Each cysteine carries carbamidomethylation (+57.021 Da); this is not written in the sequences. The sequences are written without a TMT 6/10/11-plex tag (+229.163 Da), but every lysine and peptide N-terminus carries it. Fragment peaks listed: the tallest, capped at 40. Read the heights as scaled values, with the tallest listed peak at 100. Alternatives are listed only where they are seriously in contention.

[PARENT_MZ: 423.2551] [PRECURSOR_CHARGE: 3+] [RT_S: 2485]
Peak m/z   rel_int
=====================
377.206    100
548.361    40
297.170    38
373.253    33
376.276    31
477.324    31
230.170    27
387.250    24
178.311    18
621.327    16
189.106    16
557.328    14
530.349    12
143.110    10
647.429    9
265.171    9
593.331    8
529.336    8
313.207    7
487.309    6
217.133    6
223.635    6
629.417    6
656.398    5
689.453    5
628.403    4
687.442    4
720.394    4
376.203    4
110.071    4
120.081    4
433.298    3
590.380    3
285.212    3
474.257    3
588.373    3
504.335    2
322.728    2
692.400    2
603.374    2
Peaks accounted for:
- b1, 377.206
- y3, 548.361
- y1, 376.276
- y2, 477.324
- intact tag, 230.170
- b3, 621.327
- b3-CH4SO, 557.328
- y3-H2O, 530.349
- y4, 647.429
- a3, 593.331
- y4-H2O, 629.417
- b4-CH4SO, 656.398
- b4, 720.394
- F immonium, 120.081
- b2, 474.257
- a4, 692.400
Hits:
- M[Oxidation]PFVATK | high, 99%
Calculated monoisotopic mass: 1266.7412 Da; Mass error: +1.8 ppm; Explained intensity: 59%; Cleavages seen: 6 of 6; Residues whose order the peaks leave open: none

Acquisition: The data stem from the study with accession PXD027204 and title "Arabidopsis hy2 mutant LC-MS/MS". This one is from Arabidopsis thaliana. Conditions of this sample: strain: Col-4; material: seedlings; genotype: wild type; medium: half-strength Murashige and Skoog, 1% sucrose, agar; fraction: 5. Peptides were generated by digestion with trypsin. The spectra come from Orbitrap Fusion Lumos, and fragmentation was by HCD.